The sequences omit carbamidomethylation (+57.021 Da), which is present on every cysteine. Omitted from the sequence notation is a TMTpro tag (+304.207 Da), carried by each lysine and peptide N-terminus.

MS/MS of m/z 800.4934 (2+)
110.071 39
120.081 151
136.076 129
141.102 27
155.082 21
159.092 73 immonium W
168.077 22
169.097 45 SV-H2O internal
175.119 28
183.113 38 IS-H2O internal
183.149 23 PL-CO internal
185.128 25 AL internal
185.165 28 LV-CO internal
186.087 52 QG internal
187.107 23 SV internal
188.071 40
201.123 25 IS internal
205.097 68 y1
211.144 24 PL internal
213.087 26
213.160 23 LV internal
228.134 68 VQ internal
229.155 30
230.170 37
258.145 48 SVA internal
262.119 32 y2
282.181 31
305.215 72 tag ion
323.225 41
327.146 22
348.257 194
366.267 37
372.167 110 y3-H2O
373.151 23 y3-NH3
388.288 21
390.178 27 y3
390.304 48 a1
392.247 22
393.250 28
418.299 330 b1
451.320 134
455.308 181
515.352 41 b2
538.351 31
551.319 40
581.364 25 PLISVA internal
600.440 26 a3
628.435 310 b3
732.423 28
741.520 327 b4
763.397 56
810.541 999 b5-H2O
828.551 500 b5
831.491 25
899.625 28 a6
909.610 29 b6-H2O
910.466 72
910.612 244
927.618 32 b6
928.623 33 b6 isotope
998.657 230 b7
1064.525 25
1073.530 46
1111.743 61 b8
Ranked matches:
  LPLISVALVQGW, very high
Monoisotopic mass: 1598.9721 Da; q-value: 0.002; Protein: Ethylmalonyl-CoA decarboxylase (Echdc1, Q6AYG5); Residues: 138-149; Species: Rattus norvegicus; Measured neutral mass: 1598.972 Da; Peptide ends: one end was not made by the enzyme

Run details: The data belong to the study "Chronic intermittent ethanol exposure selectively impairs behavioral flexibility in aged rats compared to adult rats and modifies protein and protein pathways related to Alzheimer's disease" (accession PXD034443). The biological material was derived from Rattus norvegicus. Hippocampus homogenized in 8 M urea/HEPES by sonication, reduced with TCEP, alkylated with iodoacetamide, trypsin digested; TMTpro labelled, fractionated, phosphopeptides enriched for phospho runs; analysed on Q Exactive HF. Sample details: material: hippocampus; time: young adult (8 weeks old at start); tmt mix: ethanol gavage and water gavage rats; fraction: 6. The digesting enzyme was trypsin. MS/MS acquired on Q Exactive HF.